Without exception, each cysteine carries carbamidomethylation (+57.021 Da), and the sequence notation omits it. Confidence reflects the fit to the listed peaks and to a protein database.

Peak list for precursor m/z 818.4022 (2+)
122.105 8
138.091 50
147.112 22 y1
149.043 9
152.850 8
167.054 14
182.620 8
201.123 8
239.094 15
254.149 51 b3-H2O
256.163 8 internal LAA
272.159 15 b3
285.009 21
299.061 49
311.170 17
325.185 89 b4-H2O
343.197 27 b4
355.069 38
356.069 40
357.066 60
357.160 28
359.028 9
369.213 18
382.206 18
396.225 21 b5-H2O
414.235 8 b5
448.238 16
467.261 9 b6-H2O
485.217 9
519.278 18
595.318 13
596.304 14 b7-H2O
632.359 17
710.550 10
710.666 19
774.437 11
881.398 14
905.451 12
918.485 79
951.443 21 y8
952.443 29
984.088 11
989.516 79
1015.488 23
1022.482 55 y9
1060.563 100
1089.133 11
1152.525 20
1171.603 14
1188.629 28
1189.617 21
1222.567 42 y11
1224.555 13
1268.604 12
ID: ASLAAAEAANNQDYVK, probability 90%
PTMs: none
Chemical formula: C69H110N20O26
Monoisotopic mass: 1634.7900 Da
Precursor error: -0.1 ppm
Share of listed intensity explained: 28%
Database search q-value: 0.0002
Neutral mass: 1634.790 Da
Stretches of unproven order: A1-L3, A6-E7, A9-V15

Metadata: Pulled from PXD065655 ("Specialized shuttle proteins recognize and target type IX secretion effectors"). The sample was obtained from Flavobacterium johnsoniae. Conditions of this sample: strain: CJ1827 (streptomycin-resistant derivative of ATCC 17061); material: cell lysate; medium: Casitone Yeast Extract (CYE); extract: anti-GFP co-immunoprecipitation after DSSO cross-linking. Enzymatic digestion was performed using trypsin. Measured on Q Exactive Plus. These are deconvoluted peaks, so an ion of higher charge, the precursor included, can appear at its 1+ m/z.